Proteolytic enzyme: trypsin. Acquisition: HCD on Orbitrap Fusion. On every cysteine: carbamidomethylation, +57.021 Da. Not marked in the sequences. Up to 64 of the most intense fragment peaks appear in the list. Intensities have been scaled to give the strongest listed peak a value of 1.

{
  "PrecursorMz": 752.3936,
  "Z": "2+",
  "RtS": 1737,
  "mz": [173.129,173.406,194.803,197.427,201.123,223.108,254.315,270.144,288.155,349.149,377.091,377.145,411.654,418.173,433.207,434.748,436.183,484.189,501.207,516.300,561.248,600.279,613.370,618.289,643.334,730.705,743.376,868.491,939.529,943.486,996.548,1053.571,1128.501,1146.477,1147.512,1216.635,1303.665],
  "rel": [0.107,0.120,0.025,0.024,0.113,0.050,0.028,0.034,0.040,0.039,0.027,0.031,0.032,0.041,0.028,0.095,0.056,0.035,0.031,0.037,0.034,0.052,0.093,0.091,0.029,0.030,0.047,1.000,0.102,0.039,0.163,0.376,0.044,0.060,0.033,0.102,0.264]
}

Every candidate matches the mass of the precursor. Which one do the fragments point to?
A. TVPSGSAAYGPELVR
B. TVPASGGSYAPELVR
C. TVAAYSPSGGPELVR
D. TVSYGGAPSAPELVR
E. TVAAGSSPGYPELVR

D, i.e. TVSYGGAPSAPELVR.

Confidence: high, 99%
Assignments: 613.370 = y5, 868.491 = y8, 434.748 = y8^2, 939.529 = y9, 996.548 = y10, 1053.571 = y11, 1216.635 = y12, 1303.665 = y13, 201.123 = b2, 288.155 = b3, 643.334 = y13-18^2, 270.144 = b3-18, 433.207 = b4-18, 618.289 = b7-18, 173.129 = a2, 349.149 = YGGA internal